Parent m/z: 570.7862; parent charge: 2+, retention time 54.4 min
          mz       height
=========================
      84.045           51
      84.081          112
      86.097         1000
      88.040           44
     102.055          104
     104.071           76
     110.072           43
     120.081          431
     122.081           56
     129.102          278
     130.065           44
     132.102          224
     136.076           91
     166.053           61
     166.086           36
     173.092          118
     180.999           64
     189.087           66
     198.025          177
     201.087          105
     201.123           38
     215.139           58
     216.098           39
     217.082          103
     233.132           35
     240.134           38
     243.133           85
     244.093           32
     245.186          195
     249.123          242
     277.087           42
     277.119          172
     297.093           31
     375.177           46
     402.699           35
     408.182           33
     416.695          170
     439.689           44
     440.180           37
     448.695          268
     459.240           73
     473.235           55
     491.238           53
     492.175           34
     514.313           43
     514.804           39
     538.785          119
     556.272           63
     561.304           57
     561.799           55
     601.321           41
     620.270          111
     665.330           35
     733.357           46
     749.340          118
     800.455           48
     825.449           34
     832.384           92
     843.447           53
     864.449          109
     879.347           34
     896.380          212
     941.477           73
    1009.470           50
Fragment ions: y1 +L at 132.102, y2 +L at 245.186, y7 at 864.449, b2 +FE at 277.119, b6 at 749.340, b6++ at 375.177, b7 +M(ox) at 896.380, b7++ at 448.695, b8 +L at 1009.470, y7-CH4SO at 800.455, b7-CH4SO at 832.384, b7-H2O++ at 439.689, b7-NH3++ at 440.180, a2 at 249.123, precursor-CH4SO++ at 538.785, int. TN at 216.098, int. NE at 244.093, int. EM(ox) at 277.087, int. EKTN at 473.235, int. TNEM(ox) at 492.175, imm. E-H2O at 84.045, imm. K-NH3 at 84.081, imm. L/I at 86.097, imm. E at 102.055, imm. F at 120.081
Candidates, best first: {"FEKTNEM(ox)LL": "99%"}
Mods: oxidation on M7
Formula: C50H81N11O17S
Intensity explained: 59%
Bond coverage: 4 of 8
Species: Homo sapiens
Neutral mass: 1139.558 Da
Residues whose order the peaks leave open: F1-E2, K3-E6

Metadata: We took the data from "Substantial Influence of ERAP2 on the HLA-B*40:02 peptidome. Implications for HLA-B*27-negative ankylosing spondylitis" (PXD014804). Sample: Homo sapiens. Experimental condition: strain: HMy2.C1R transfected with HLA-B*40:02; material: B lymphoblastoid cells; extract: HLA class I-bound peptides (W6/32 immunoaffinity, acid elution). Protease: none. Spectra were recorded on Q Exactive using HCD fragmentation.